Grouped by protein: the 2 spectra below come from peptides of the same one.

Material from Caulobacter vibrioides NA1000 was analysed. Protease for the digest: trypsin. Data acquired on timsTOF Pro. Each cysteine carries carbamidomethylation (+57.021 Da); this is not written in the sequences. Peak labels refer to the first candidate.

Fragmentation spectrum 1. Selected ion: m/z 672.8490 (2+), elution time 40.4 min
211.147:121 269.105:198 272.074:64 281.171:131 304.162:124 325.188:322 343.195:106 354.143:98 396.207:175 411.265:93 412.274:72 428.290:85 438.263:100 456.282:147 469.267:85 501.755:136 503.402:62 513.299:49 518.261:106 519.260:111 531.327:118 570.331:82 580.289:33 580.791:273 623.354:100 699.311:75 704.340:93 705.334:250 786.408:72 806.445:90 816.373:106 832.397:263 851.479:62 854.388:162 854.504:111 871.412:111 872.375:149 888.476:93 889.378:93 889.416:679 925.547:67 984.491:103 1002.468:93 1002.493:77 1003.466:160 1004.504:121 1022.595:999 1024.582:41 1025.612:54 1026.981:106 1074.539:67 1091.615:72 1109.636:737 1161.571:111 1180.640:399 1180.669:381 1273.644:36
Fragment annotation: y2 (304.162), b4-H2O (325.188), b4 (343.195), a5 (428.290), b5-H2O (438.263), b5 (456.282), y8++ (501.755), b6 (513.299), y4 (518.261), y10++ (580.791), b7-H2O (623.354), y5 (704.340), y6 (832.397), y7-H2O (871.412), y7-NH3 (872.375), y7 (889.416), y8-H2O (984.491), y8 (1002.493), y11 (1273.644)
Sequence: ALSALGQWVDER (near certain)

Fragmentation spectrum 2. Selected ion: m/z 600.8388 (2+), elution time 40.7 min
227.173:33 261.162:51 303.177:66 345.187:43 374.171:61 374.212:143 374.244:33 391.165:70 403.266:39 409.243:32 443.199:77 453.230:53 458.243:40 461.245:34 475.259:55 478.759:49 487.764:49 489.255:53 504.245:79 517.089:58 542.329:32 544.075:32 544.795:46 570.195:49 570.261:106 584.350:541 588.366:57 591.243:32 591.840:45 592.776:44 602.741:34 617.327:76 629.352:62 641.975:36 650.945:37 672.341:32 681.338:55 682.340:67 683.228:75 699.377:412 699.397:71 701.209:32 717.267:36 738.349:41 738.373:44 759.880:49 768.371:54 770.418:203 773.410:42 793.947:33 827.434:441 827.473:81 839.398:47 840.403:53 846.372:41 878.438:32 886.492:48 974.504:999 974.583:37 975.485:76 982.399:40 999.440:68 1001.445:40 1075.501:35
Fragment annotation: b2 (227.173), y3 (303.177), y4 (374.212), b3 (374.244), y6 (584.350), parent-H2O++ (591.840), b6 (617.327), y7 (699.377), y8 (770.418), y9 (827.434), b8 (827.473), y10 (974.504)
Sequence: LIFGADPIAAGR (near certain)

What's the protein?
Inositol transport ATP-binding protein IatA (iatA, A0A0H3C4W6).

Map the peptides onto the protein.
LIFGADPIAAGR (304-315), ALSALGQWVDER (365-376).

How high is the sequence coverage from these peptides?
Covered: 24 of 515 residues = 5%.